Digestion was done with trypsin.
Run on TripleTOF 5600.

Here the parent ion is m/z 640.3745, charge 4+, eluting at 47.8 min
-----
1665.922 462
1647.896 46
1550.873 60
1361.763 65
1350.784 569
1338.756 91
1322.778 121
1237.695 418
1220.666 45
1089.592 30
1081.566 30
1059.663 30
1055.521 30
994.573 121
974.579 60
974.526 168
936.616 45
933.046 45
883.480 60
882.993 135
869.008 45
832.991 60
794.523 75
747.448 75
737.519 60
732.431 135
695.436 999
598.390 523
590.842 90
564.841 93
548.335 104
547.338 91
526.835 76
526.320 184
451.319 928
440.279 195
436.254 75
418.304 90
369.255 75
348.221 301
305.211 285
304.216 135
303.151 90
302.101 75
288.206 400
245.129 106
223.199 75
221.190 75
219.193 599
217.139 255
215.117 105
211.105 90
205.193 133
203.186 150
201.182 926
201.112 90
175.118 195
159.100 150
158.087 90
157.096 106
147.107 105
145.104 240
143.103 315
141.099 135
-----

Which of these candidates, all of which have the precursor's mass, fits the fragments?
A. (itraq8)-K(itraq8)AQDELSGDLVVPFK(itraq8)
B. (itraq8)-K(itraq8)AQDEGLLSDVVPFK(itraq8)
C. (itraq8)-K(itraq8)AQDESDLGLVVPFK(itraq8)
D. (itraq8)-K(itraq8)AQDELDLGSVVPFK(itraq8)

B fits best.

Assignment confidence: 0.90
Marked peaks: y3+ (695.44); y1+ (451.32); b7+ (1350.78); y2+ (598.39); b10+ (1665.92); b6+ (1237.70); y3++ (348.22); cleaved tag (305.21); b4++ (526.32); b8++ (732.43); b11++ (882.99); a7+ (1322.78); internal PF (245.13); b5++ (590.84); y4+ (794.52); b1++ (369.26); b1+ (737.52); b9+ (1550.87); b10-H2O+ (1647.90); b3+ (936.62); b6-NH3+ (1220.67)